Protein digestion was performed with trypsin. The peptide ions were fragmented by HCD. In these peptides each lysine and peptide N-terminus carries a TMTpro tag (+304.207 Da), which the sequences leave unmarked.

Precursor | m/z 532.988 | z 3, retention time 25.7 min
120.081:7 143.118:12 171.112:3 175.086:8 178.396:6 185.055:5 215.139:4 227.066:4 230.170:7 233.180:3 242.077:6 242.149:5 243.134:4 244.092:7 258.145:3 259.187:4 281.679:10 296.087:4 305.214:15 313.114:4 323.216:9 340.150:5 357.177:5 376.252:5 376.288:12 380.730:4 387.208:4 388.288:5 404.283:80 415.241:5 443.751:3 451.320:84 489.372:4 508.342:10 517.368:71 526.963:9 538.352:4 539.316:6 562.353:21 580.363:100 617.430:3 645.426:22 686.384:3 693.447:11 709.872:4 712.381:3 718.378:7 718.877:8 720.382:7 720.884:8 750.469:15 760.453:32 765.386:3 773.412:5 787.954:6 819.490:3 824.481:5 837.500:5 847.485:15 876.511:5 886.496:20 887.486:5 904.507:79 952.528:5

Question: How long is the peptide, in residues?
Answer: Residues: 9.

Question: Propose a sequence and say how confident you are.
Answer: {"VLQDSGLEK": "99%"}

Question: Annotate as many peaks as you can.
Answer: GL-28 internal (143.118), GL internal (171.112), LE-28 internal (215.139), LQ internal (242.149), LE internal (243.134), QD internal (244.092), SGL internal (258.145), y2-18^2+ (281.679), whole tag (305.214), LQD internal (357.177), a1 (376.288), b1 (404.283), y1 (451.320), a2 (489.372), b2 (517.368), y2-18 (562.353), y2 (580.363), a3 (617.430), b3 (645.426), y3 (693.447), y4 (750.469), b4 (760.453), y5-18 (819.490), y5 (837.500), b5 (847.485), a6 (876.511), b6-18 (886.496), b6-17 (887.486), b6 (904.507), y6 (952.528)